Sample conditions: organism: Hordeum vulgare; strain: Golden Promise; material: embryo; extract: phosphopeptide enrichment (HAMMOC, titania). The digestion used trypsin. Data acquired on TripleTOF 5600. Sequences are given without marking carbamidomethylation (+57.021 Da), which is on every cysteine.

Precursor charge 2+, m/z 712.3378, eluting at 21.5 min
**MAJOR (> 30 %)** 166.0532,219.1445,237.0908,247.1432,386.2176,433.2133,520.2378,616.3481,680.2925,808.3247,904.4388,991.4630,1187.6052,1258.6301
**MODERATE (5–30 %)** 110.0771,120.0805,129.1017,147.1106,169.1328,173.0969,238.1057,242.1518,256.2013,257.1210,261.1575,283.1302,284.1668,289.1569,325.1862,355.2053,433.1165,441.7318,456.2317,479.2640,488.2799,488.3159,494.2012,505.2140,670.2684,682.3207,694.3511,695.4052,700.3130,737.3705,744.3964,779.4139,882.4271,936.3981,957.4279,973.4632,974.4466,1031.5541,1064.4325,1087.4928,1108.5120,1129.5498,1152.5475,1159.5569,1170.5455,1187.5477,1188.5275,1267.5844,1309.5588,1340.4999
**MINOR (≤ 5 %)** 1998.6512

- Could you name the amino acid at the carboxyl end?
  Methionine, symbol M.

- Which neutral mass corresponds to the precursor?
  1422.661 Da = 2 × (m/z − 1.00728).

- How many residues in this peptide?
  The peptide has 12 residues.

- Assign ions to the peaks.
  237.0908 y2; 433.2133 y4; 1258.6301 b11; 166.0532 y1; 991.4630 b8; 616.3481 b5; 808.3247 y7; 1187.6052 b10; 247.1432 b2; 520.2378 y5; 904.4388 b7; 744.3964 b6; 488.2799 b4; 936.3981 y8; 974.4466 b8-17; 242.1518 int(LQ); 973.4632 b8-18; 261.1575 int(FL); 1170.5455 b10-17; 120.0805 F immonium; 1064.4325 y9

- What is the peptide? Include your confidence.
  VFLQQQCSPVAM(+15.99)
Certainty: 99%

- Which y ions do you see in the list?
  y1, y2, y4, y5, y7, y8 and y9.

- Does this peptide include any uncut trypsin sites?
  No.

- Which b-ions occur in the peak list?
  b2, b4, b5, b6, b7, b8, b10 and b11.